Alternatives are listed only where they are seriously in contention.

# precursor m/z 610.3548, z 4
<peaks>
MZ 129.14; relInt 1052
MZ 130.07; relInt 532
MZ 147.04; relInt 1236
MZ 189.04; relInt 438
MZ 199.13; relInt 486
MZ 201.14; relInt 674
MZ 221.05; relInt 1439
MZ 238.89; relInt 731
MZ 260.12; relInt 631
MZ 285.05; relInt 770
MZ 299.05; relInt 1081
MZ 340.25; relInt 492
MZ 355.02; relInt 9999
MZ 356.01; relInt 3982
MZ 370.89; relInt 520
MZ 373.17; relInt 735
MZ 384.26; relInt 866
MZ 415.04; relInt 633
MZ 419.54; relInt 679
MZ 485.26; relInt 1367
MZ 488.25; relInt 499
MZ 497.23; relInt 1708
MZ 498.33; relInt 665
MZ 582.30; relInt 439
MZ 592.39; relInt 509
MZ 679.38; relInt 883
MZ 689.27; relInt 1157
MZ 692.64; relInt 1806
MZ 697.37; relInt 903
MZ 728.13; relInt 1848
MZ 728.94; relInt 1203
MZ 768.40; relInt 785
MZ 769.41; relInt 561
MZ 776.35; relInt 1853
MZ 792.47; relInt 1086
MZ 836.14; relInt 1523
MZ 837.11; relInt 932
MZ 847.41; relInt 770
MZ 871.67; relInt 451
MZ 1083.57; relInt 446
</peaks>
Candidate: RQVLLSASEAAEVILRVDDIIK, 99%
PTMs: none; Monoisotopic mass: 2437.3904 Da; Cleavages seen: 12 of 21; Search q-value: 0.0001; From protein: T-complex protein 1 subunit beta (cct2.S, Q8AVB7); Observed mass: 2437.390 Da; Order taken from the database: R1-Q2, L5-S6, A11-D18
Interpreted peaks: y1+ (147.04); y2+ (260.12); b2+ (285.05); y3+ (373.17); b3+ (384.26); y4+ (488.25); b4+ (497.23); b4+ isotope (498.33); a5+ (582.30); b6-H2O+ (679.38); b19+++ (689.27); y12++ (692.64); b6+ (697.37); y13++ (728.13); b7+ (768.40); y14++ (792.47); y15++ (836.14); y16++ (871.67)

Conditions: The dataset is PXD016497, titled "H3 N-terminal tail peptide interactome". Organism of origin: Xenopus laevis. Recorded for this sample: material: egg extract; extract: biotinylated H3.3 N-terminal tail peptide pull-down, streptavidin beads. For digestion, trypsin was used. How were the spectra acquired? On Orbitrap Fusion, using HCD. Low-resolution MS/MS; allow 0.5 m/z on fragment masses.